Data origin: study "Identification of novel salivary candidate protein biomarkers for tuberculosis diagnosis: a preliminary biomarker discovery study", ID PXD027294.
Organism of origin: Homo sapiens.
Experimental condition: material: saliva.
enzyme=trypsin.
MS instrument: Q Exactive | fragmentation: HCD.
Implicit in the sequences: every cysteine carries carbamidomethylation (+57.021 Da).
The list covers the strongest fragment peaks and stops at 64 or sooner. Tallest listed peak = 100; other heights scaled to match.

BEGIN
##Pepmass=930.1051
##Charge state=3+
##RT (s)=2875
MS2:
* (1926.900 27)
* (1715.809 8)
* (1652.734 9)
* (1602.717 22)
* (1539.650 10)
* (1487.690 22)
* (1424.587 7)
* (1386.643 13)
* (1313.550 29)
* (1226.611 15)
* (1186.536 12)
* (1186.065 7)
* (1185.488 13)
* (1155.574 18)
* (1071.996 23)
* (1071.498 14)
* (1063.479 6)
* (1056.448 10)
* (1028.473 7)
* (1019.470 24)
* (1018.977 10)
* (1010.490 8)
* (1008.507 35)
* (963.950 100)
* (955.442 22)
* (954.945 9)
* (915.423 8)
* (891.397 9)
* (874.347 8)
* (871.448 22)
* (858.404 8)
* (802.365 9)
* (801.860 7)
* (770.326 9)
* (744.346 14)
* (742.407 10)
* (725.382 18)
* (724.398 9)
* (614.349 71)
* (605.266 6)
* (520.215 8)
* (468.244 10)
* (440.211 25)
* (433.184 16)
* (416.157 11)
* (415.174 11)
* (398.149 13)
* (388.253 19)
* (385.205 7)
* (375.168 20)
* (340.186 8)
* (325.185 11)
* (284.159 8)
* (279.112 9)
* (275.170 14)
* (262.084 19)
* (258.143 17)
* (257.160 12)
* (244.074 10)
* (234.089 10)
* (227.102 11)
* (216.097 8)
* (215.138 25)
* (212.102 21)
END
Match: TICTK(carb)SQPNLDTCAFHEQPELQK
Confidence: 90%
Modifications: carbamylation on K5
Chemical formula: C117H186N34O41S2
Error: -0.8 ppm
Residues whose order the peaks leave open: T1-I2, T4-K5, S6-Q7, P19-E20, Q22-K23
Peaks accounted for: 212.102 (int(PN)), 215.138 (b2), 216.097 (int(SQ)), 227.102 (int(PE)), 234.089 (int(CT-28)), 244.074 (int(CT-18)), 257.160 (y2-18), 258.143 (y2-17), 262.084 (int(CT)), 275.170 (y2), 325.185 (int(PNL)), 340.186 (int(PEL)), 375.168 (b3), 388.253 (y3), 415.174 (int(CTK(carb)-18)), 433.184 (int(CTK(carb))), 440.211 (int(PNLD)), 468.244 (int(QPEL)), 520.215 (int(CTK(carb)S)), 614.349 (y5), 724.398 (y6-18), 725.382 (y6-17), 742.407 (y6), 744.346 (y12^2), 801.860 (y13^2), 802.365 (y13^2 13C), 858.404 (y14^2), 871.448 (y7), 915.423 (y15^2), 954.945 (y16-18^2), 955.442 (y16-17^2), 963.950 (y16^2), 1008.507 (y8), 1018.977 (y17-18^2), 1019.470 (y17-17^2), 1071.498 (y18^2), 1071.996 (y18^2 13C), 1155.574 (y9), 1226.611 (y10), 1386.643 (y11), 1487.690 (y12), 1602.717 (y13), 1715.809 (y14), 1926.900 (y16)